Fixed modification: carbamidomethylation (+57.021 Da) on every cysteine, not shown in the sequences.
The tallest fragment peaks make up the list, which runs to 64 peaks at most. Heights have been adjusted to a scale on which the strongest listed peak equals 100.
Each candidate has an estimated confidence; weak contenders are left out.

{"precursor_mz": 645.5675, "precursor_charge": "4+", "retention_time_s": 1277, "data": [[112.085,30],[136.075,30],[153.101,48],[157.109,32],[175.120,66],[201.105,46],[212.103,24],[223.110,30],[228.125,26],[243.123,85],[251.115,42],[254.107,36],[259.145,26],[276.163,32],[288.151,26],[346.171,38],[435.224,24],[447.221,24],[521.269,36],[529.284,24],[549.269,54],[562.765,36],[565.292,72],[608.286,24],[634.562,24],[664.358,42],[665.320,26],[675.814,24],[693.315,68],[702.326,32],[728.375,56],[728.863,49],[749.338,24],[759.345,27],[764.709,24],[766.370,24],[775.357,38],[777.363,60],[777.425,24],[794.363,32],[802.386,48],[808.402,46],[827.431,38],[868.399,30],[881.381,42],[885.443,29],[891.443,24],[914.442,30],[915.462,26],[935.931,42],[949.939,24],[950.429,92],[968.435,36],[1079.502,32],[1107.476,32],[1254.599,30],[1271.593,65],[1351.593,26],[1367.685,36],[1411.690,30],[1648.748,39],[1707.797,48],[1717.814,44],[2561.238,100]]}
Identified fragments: y(1) +R 175.120, y(2) +T 276.163, y(5) +TTS 565.292, y(6) +V 664.358, y(7) +Y 827.431, y(8) +S 914.442, y(13)(2+) 728.375, y(22)(3+) 764.709, b(2) +RM 288.151, b(3) +F 435.224, b(5) +GG 549.269, b(7) +SG 693.315, b(8) +T 794.363, b(9) +S 881.381, b(10) +S 968.435, b(11)(2+) +R 562.765, b(23)(3+) 802.386, y(1)-H2O 157.109, y(2)-NH3 259.145, y(3)-NH3 346.171, y(4)-NH3 447.221, y(11)-NH3 1254.599, b(10)-H2O 950.429, b(16)-NH3 1648.748, b(17)-NH3(2+) 868.399, b(18)-NH3(2+) 949.939, a(5) 521.269, a(7) 665.320, a(8) 766.370, Imm-Y 136.075
Interpretation: RMFGGSGTSSRPSSNRSYVTTSTR
P(correct): 99%
PTMs: none
Theoretical neutral mass: 2578.2306 Da
Precursor error: +4.0 ppm
From protein: Vimentin (Vim, P20152)
Protein's organism: Mus musculus
Residues the ladder does not order: R1-M2, S6-G7, P12-R16, T20-S22

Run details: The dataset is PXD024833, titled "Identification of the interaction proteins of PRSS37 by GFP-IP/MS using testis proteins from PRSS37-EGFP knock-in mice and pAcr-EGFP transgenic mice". The sample analysed here came from Mus musculus. Recorded for this sample: material: testis; genotype: PRSS37-EGFP knock-in heterozygous; extract: anti-GFP immunoprecipitation. Enzyme used for proteolysis: trypsin. The spectra were recorded on TripleTOF 5600.